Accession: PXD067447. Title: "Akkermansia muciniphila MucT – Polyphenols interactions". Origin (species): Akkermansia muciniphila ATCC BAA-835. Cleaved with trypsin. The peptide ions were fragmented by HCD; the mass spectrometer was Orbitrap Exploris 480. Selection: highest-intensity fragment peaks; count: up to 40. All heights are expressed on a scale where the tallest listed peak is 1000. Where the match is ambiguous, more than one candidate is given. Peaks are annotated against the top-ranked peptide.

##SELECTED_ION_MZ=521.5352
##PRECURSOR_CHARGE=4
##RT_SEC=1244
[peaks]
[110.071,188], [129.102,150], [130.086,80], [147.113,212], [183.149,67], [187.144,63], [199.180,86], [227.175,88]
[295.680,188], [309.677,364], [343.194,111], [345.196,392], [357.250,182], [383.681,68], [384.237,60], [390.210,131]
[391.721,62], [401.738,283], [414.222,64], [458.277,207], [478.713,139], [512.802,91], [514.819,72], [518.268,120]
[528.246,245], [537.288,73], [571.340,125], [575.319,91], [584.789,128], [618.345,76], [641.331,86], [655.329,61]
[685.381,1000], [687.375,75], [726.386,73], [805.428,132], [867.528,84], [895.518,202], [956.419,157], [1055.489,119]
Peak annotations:
| m/z | ion |
|---|---|
| 390.210 | y_4 |
| 518.268 | y_5 |
| 655.329 | y_6 |
| 956.419 | y_9 |
| 478.713 | y_9++ |
| 1055.489 | y_10 |
| 528.246 | y_10++ |
| 584.789 | y_11++ |
| 641.331 | y_12++ |
| 384.237 | b_3 |
| 618.345 | b_5 |
| 309.677 | b_5++ |
| 345.196 | b_6++ |
| 401.738 | b_7++ |
| 458.277 | b_8++ |
| 514.819 | b_9++ |
| 383.681 | y_7-H2O++ |
| 199.180 | int. LL-CO |
| 227.175 | int. LL |
| 110.071 | immonium H |
Candidate sequences:
#1 NRLPHALLIVGDEHQGASR - 0.99
Mods: none
Monoisotopic mass: 2082.1083 Da
Cleavages seen: 10 of 18
Protein's organism: Akkermansia muciniphila
Observed mass: 2082.112 Da
Order taken from the database: N1-L3, P4-H5, G11-E13, G16-R19
Probably mixed in: RMAVLNPLK (2+), giving y_1 147.113, y_3 357.250, b_5 571.340, b_6 685.381, b_8 895.518